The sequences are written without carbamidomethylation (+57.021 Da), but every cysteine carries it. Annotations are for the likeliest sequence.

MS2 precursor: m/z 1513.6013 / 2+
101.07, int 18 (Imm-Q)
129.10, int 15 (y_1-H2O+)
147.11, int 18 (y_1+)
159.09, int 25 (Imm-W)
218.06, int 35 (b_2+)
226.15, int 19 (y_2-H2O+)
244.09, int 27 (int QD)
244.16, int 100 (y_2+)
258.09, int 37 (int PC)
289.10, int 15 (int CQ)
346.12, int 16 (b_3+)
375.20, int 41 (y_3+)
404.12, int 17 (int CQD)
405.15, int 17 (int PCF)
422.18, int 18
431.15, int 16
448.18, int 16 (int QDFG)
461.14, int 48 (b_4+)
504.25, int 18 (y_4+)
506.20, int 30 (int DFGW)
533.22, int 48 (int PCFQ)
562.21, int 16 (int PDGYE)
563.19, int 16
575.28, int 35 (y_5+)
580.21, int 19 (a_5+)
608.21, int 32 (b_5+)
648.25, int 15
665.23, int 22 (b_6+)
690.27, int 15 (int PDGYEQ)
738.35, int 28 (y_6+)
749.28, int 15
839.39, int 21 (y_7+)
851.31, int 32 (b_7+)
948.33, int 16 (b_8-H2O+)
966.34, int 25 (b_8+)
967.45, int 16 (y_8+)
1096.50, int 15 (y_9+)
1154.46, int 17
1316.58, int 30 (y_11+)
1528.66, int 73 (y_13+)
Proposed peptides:
#1 GCQDFGWDPCFQPDGYEQTYAEMPK, 0.99
Elemental formula: C133H180N32O44S3
Share of listed intensity explained: 91%
Backbone bonds with an ion: 18 of 24
Source protein: Inosine triphosphate pyrophosphatase (ITPA, Q9BY32)
Location: 145-169
Protein's organism: Homo sapiens
Observed mass: 3025.188 Da
Order not fixed by the main ion series: G1-C2, P9-Q12, P13-D14, G15-Y16

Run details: Taxon: Homo sapiens. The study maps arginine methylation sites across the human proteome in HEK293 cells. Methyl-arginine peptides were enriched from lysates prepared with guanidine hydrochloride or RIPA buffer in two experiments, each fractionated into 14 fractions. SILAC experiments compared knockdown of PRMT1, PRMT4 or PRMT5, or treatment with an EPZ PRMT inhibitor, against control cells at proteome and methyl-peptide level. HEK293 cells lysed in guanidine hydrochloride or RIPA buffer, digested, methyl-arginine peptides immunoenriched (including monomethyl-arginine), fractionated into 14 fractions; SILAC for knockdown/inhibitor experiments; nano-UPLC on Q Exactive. Recorded for this sample: strain: HEK293; material: cells; extract: total proteome; method: SILAC labelling; fraction: 05. The enzyme used for digestion was trypsin. Fragmented using HCD.